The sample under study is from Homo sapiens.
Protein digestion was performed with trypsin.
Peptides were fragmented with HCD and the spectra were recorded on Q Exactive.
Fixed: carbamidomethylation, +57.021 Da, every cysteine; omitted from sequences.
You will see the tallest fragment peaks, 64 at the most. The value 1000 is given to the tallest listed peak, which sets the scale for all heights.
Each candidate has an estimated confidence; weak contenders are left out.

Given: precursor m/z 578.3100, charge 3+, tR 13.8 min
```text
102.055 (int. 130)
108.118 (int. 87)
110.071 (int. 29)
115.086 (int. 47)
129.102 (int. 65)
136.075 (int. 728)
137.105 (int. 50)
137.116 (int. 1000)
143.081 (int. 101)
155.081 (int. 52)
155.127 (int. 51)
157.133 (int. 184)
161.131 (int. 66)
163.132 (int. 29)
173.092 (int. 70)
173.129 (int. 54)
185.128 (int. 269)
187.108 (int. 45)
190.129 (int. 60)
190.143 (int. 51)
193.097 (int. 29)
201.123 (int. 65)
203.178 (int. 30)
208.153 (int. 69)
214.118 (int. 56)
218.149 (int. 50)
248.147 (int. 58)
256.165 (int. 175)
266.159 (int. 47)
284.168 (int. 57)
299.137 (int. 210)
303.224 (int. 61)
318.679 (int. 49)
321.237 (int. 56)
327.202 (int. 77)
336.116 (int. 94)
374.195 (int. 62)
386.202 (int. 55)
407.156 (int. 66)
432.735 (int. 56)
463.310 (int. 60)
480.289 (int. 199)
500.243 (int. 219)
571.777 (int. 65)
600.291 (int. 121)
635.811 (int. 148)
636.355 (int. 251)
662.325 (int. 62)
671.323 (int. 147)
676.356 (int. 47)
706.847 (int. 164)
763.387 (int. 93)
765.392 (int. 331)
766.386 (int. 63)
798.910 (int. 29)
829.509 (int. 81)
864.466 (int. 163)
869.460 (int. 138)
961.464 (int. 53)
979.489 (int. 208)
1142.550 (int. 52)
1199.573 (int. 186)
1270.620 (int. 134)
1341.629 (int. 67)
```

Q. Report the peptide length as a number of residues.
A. Its length is 16 residues.

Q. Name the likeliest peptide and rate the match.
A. K[Label:13C(6)15N(2)]ALAAAGYDVEK[Label:13C(6)15N(2)]NNSR[Label:13C(6)15N(4)], 99%

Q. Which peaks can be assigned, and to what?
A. E immonium = 102.055, int AA-CO = 115.086, Y immonium = 136.075, int AA = 143.081, y_1 = 185.128, b_2-H2O = 190.143, b_2 = 208.153, int AAA = 214.118, int EK[Label:13C(6)15N(2)]-H2O = 248.147, int ALA = 256.165, int EK[Label:13C(6)15N(2)] = 266.159, b_3-H2O = 303.224, y_5^2 = 318.679, b_3 = 321.237, int ALAA = 327.202, int GYD = 336.116, y_6-H2O^2 = 374.195, y_3 = 386.202, int AGYD = 407.156, y_7^2 = 432.735, b_5 = 463.310, y_4 = 500.243, y_9^2 = 571.777, y_10^2 = 600.291, y_11^2 = 635.811, y_5 = 636.355, y_12-H2O^2 = 662.325, y_12^2 = 671.323, y_13^2 = 706.847, y_14^2 = 763.387, y_6 = 765.392, b_15-NH3^2 = 766.386, y_15^2 = 798.910, y_7 = 864.466, b_9 = 869.460, y_8 = 979.489, y_9 = 1142.550, y_10 = 1199.573, y_11 = 1270.620